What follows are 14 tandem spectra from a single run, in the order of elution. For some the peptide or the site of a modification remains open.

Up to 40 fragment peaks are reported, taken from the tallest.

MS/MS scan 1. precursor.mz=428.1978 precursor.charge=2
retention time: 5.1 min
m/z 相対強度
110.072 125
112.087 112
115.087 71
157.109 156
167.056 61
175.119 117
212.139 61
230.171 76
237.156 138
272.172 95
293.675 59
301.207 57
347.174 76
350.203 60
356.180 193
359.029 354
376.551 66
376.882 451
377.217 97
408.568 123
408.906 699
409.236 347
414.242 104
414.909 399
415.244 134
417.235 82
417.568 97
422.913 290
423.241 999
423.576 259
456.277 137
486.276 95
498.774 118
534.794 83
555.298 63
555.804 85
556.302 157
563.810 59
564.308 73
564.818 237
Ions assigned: no ion series assigned
Assignment: none found

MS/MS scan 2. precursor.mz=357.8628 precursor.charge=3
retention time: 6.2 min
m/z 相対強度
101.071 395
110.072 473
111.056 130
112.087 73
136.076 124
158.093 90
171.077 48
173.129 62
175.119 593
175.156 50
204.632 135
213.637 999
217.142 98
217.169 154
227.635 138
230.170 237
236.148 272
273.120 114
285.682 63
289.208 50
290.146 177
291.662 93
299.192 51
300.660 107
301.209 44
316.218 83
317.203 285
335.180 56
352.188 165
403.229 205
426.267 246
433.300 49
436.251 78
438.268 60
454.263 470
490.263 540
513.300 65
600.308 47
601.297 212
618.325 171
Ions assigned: y1 +R 175.119, y2 +D 290.146, y3 +L 403.229, y4 +S 490.263, y5 +Q 618.325, b1 +[+229.1629]-S 317.203, b2 +H 454.263, b2²⁺ 227.635, b3²⁺ +Q 291.662, b4²⁺ +S 335.180, y1-NH3 158.093, y2-NH3 273.120, y5-H2O 600.308, y5-NH3 601.297, y5-H2O²⁺ 300.660, b2-H2O 436.251, a1 289.208, a2 426.267, precursor-NH3³⁺ 352.188, imm(Q) 101.071, imm(H) 110.072, imm(R-NH3) 112.087, intact tag 230.170
Assignment: [+229.1629]-SHQSLDR, fairly confident
Bond coverage: 6 of 6 | Protein's organism: Rattus norvegicus

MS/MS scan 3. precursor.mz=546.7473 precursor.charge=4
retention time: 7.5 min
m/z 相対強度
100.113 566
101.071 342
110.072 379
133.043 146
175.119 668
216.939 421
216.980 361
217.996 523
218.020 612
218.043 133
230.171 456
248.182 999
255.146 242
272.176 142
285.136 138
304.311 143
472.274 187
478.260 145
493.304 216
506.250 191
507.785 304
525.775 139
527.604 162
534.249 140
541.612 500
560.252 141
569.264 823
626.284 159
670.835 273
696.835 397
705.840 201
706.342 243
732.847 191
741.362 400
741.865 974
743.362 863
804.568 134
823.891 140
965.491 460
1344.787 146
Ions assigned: no ion series assigned
Assignment: no reliable match

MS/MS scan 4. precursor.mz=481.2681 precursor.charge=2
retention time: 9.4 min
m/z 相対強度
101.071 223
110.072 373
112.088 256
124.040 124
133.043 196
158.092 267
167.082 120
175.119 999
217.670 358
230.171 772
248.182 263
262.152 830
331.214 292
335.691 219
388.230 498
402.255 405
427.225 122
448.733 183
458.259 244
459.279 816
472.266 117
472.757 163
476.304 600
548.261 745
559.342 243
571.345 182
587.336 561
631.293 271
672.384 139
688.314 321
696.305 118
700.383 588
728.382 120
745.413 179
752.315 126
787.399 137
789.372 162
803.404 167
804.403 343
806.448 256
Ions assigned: no ion series assigned
Assignment: no reliable match

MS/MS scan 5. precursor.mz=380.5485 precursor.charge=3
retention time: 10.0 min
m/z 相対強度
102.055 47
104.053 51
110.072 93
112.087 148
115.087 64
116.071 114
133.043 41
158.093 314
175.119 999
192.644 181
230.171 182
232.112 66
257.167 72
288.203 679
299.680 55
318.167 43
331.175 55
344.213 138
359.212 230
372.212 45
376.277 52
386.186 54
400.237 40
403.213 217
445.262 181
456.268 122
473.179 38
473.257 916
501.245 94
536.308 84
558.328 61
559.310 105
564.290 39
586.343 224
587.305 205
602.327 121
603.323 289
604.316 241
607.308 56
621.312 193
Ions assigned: no ion series assigned
Assignment: no peptide assigned

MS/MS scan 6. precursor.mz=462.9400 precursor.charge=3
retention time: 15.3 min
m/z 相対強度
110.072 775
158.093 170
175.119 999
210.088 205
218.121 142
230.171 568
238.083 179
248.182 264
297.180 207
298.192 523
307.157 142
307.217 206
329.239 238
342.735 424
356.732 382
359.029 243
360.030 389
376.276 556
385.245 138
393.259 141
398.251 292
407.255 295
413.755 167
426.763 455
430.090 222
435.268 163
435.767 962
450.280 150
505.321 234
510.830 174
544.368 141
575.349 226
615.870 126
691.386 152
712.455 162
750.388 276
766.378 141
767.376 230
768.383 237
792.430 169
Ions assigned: no ion series assigned
Assignment: no confident match

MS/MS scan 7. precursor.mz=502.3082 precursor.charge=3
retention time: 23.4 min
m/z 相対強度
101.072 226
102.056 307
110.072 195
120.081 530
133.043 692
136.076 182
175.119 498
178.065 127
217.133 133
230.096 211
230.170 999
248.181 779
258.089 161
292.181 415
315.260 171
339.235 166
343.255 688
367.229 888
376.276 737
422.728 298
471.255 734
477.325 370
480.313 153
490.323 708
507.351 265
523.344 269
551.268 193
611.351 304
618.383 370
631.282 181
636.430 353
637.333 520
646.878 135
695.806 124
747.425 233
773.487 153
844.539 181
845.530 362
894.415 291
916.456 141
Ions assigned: no ion series assigned
Assignment: not identified

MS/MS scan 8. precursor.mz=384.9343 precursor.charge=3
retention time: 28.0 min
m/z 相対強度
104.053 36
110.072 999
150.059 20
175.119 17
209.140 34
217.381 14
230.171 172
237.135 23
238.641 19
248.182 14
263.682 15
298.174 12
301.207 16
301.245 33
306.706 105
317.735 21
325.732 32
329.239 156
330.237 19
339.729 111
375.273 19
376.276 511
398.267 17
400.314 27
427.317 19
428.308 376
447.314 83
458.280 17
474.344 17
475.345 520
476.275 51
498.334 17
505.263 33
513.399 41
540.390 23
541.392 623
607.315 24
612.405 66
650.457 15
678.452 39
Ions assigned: no ion series assigned
Assignment: unknown

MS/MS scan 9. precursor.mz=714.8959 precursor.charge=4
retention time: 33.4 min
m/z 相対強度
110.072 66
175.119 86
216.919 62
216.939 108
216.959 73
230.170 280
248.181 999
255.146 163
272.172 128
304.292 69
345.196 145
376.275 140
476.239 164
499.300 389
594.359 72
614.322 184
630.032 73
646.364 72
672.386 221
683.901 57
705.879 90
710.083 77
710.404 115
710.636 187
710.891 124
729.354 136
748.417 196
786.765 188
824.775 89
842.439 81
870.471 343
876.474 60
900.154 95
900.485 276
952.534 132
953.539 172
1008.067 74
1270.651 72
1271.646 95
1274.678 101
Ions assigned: no ion series assigned
Assignment: not identified

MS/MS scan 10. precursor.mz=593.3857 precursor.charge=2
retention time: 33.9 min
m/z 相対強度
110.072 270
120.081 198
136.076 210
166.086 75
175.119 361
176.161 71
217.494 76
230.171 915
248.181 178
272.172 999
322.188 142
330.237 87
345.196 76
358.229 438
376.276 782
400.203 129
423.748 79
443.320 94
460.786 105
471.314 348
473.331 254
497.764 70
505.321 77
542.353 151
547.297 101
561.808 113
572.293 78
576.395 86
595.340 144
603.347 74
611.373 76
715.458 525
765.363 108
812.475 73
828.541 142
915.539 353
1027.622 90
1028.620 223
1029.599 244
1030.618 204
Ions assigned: no ion series assigned
Assignment: not identified

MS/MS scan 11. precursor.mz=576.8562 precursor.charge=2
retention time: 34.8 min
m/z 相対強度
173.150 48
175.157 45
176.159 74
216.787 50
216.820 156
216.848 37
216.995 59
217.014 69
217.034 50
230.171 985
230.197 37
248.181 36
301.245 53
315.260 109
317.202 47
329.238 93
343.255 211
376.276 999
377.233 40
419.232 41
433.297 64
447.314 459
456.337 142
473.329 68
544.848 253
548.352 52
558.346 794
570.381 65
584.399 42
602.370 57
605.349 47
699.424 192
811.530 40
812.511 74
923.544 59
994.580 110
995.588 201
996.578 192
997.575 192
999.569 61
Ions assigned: no ion series assigned
Assignment: not identified

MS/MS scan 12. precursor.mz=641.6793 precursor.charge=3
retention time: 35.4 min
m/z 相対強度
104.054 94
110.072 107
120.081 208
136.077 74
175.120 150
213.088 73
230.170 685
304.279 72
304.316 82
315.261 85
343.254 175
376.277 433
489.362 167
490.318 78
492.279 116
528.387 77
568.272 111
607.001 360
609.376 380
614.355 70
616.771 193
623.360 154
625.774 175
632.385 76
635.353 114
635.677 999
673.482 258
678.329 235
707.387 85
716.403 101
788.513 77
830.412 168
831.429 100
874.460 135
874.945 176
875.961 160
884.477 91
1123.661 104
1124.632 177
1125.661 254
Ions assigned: no ion series assigned
Assignment: none found

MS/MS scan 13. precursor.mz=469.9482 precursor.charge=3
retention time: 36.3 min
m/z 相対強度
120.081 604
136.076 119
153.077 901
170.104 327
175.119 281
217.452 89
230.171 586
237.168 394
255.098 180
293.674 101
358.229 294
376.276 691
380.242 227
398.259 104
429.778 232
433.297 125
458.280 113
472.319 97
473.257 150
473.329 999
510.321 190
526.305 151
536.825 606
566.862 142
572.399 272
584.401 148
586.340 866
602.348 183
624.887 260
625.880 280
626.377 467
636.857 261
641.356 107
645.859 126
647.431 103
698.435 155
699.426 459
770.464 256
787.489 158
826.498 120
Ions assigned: y1 +K[+229.1629] 376.276, y2 +P 473.329, y2²⁺ 237.168, b2 +[+229.1629]-EN 473.257, b3 +I 586.340, imm(F) 120.081, intact tag 230.171
Assignment: [+229.1629]-ENIFTTPK[+229.1629], tentative

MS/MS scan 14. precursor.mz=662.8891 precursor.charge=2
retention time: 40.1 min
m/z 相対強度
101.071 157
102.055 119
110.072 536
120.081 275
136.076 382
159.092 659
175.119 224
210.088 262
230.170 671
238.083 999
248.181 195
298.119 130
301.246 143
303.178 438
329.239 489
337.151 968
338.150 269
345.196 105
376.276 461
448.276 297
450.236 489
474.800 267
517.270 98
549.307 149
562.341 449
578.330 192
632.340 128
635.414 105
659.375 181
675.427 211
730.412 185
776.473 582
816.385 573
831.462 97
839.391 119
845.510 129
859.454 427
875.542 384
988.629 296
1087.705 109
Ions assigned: no ion series assigned
Assignment: no confident match

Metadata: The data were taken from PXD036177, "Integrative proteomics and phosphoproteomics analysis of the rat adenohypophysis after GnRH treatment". The sample comes from Rattus norvegicus. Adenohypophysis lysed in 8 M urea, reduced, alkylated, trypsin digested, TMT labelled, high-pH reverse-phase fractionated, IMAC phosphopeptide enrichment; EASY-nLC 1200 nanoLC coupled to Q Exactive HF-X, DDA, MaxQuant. The sample: material: adenohypophysis; multiplexed conditions: negative control and GnRH (gonadorelin) treated. Protein digestion was performed with trypsin. Fragmentation mode: HCD.